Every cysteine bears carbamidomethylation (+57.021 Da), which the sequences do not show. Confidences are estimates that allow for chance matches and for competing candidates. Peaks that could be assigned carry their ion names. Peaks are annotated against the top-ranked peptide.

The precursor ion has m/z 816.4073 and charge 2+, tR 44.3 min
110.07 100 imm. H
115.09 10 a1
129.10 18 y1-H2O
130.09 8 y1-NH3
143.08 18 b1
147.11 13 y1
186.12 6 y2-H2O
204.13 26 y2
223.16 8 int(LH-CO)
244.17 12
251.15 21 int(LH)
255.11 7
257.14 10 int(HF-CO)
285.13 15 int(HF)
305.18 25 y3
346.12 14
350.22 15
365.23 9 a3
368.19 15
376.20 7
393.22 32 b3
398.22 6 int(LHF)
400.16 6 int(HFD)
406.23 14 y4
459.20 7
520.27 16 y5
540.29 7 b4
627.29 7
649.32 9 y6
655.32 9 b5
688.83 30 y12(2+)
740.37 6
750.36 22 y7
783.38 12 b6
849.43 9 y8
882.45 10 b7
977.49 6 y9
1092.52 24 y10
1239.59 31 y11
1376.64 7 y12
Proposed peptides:
1) [+43.0058]-VLHFDQVTENTTGK, 99%
Intensity explained: 86%
Protein match: Serpin B3 (SERPINB3, P29508)
Protein positions: 56-69
Protein's organism: Homo sapiens
Observed mass: 1630.800 Da
Residues the ladder does not order: none

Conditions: Sample origin: Homo sapiens. Recorded for this sample: clinical group: histologically normal; time: adult; material: esophagus; extract: basic reversed-phase peptide fractionation; method: basic reversed-phase fractionation, LTQ Orbitrap Velos; fraction: 11. The protein sample was treated with trypsin for digestion. Fragmentation: HCD.